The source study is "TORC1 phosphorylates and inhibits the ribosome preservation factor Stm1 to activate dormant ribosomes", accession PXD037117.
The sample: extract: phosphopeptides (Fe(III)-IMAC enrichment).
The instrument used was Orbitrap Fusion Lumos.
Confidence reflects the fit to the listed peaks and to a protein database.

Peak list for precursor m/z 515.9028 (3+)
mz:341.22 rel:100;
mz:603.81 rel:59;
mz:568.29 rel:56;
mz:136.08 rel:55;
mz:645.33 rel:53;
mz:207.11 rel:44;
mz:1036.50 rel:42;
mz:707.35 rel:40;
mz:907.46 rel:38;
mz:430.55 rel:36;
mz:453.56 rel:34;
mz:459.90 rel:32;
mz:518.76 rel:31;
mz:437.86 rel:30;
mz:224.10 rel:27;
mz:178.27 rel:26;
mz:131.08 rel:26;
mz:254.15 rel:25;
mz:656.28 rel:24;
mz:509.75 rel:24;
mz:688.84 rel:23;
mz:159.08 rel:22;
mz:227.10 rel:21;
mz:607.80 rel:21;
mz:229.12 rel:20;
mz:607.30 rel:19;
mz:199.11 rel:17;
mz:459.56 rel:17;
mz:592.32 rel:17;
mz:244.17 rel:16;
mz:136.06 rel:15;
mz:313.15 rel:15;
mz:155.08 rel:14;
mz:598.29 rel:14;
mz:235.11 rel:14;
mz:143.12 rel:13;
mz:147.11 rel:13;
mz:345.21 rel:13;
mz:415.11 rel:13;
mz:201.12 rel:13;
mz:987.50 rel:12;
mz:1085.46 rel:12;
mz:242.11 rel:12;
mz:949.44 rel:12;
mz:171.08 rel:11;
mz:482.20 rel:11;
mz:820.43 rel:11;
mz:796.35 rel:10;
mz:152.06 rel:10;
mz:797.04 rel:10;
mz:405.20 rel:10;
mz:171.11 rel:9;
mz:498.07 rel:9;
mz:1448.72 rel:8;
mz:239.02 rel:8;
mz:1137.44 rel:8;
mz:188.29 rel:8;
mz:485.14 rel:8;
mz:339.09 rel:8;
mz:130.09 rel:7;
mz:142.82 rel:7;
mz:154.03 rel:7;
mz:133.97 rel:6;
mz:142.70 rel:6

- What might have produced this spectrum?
  AST[+79.9663]AVESLDNHPPK (confidence 0.95)

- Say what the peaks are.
  147.11 is y1; 244.17 is y2; 341.22 is y3; 171.11 is y3²⁺; 592.32 is y5; 707.35 is y6; 820.43 is y7; 907.46 is y8; 1036.50 is y9; 518.76 is y9²⁺; 568.29 is y10²⁺; 603.81 is y11²⁺; 159.08 is b2; 130.09 is y1-NH3; 509.75 is y9-H2O²⁺; 645.33 is y12-H3PO4²⁺; 688.84 is y13-H3PO4²⁺; 242.11 is b3-H3PO4; 313.15 is b4-H3PO4; 131.08 is a2; 201.12 is int SL; 229.12 is int VE